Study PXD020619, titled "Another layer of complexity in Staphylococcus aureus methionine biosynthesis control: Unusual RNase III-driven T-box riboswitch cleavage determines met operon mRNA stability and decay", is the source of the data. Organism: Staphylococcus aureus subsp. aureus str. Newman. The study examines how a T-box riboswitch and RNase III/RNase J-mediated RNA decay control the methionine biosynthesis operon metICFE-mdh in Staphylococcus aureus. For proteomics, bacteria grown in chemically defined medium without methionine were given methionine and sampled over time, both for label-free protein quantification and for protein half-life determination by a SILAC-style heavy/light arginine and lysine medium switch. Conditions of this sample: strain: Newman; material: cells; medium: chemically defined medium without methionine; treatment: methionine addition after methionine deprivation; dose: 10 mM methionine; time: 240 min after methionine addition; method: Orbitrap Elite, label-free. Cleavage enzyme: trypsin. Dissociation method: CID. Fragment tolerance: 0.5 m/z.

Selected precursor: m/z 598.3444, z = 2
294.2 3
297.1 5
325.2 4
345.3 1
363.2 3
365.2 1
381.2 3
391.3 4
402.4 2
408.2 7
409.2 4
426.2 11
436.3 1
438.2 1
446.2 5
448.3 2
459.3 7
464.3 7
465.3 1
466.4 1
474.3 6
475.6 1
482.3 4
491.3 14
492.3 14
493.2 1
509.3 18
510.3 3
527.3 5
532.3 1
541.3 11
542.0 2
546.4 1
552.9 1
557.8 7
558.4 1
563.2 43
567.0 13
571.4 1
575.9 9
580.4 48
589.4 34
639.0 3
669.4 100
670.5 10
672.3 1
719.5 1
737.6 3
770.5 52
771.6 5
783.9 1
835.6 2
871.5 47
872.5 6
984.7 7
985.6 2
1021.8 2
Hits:
* (cam)-GPLTTPIGGGIR, probability 0.80
Observed mass: 1194.674 Da
Fragment matches:
y_5 459.3
y_7 +PI 669.4
y_8 +T 770.5
y_9 +T 871.5
y_10 +L 984.7
y_11++ +P 541.3
b_3 +(cam)-GPL 325.2
b_4 +T 426.2
b_5 +T 527.3
b_7 +PI 737.6
b_4-H2O 408.2
b_5-H2O 509.3
parent-H2O++ 589.4
y_7 13C 670.5
y_8 13C 771.6
y_9 13C 872.5
y_10 13C 985.6